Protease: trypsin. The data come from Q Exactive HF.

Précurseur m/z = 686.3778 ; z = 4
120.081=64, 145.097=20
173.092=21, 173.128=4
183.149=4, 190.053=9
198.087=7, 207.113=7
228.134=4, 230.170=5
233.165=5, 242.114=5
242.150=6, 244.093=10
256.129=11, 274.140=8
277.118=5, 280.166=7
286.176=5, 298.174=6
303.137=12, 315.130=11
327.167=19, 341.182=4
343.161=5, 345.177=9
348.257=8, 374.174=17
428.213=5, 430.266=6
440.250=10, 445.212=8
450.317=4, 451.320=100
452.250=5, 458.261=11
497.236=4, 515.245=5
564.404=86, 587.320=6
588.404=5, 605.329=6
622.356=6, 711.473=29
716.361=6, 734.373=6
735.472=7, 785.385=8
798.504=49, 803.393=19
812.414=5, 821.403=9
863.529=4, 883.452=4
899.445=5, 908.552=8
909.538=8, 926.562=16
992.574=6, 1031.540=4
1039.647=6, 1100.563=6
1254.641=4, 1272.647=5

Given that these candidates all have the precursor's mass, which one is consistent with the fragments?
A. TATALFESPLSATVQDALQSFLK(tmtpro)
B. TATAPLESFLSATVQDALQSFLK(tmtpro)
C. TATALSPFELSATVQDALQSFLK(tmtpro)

The answer is A, TATALFESPLSATVQDALQSFLK(tmtpro). Totals of matched b and y ions: 14 for A, 10 for B and 11 for C.

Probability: 99%
Fragment matches:
imm(F)	120.081
a2	145.097
b2	173.092
int. VQ	228.134
int. LQ	242.150
int. QD	244.093
b3-18	256.129
b3	274.140
int. FE	277.118
int. SPL-18	280.166
int. TAL	286.176
int. SPL	298.174
int. QDA	315.130
b4-18	327.167
int. VQD	343.161
b4	345.177
int. QDAL	428.213
a5	430.266
b5-18	440.250
y1	451.320
b5	458.261
y2	564.404
b6-18	587.320
b6	605.329
y3	711.473
b7-18	716.361
b7	734.373
y4	798.504
b8-18	803.393
b8	821.403
y5-18	908.552
y5-17	909.538
y5	926.562
b10	1031.540
y6	1039.647
b11-18	1100.563
b13-18	1272.647